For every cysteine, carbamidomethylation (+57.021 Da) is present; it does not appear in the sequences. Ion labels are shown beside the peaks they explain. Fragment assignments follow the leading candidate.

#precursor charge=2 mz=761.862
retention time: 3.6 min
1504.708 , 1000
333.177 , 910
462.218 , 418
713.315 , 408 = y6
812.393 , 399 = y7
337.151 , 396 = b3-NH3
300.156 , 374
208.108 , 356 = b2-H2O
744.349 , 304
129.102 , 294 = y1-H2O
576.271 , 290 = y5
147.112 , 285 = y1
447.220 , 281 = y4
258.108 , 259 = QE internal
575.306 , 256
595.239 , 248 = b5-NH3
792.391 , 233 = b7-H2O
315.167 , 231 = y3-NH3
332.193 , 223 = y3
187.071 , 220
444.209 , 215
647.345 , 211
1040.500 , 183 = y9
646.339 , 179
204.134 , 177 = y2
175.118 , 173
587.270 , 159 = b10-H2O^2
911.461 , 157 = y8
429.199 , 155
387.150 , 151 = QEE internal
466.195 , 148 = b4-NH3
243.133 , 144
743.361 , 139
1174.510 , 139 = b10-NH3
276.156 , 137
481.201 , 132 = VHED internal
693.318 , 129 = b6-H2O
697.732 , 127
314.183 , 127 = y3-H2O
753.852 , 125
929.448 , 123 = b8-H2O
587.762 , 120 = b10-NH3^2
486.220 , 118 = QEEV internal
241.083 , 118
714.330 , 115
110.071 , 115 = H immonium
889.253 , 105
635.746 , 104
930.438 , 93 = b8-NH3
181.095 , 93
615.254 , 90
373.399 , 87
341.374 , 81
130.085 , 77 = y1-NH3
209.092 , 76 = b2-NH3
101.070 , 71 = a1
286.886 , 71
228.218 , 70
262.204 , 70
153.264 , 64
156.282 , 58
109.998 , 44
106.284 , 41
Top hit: QPQEEVVHEDQGK
Posterior probability: 0.99
Modified residues: none | Molecular formula: C63H99N19O25 | Theoretical neutral mass: 1521.7059 Da | Explained intensity: 50% | Residues whose order the peaks leave open: Q1-E4

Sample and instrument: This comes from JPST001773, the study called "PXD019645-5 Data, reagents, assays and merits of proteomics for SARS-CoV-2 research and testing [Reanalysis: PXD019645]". Digestion of the proteins employed trypsin. Source instrument: Orbitrap Fusion Lumos.